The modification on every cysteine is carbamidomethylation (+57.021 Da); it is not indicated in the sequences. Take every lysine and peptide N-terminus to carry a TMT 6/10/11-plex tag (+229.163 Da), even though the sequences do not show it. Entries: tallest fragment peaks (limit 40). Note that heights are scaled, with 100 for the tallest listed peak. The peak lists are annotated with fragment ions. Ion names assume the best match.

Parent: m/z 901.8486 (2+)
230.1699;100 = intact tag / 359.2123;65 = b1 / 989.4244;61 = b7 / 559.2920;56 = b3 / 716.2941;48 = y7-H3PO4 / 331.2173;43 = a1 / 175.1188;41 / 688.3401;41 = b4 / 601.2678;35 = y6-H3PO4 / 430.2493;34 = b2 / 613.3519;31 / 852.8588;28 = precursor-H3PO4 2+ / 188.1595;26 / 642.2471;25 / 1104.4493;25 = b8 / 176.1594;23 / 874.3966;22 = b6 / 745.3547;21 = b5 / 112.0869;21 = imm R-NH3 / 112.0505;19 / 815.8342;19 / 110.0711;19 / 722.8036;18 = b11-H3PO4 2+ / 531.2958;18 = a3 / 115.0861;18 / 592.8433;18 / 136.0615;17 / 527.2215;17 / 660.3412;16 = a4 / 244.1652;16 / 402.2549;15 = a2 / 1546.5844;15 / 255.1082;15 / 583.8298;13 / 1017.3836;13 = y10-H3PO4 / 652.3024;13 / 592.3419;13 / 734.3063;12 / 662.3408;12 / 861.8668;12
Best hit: EAEEGEDDRDS(ph)ANG
Estimated probability: 99%
Modified residues: phosphorylation on S11; Share of listed intensity explained: 63%; Neutral mass: 1801.683 Da; Order not fixed by the main ion series: R9-G14

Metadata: Taxon: Homo sapiens. Experimental condition: strain: KKU-100; material: biliary tract cancer cells; extract: IMAC phosphopeptide enrichment. Proteins were subjected to digestion with trypsin. Data were collected on Q Exactive.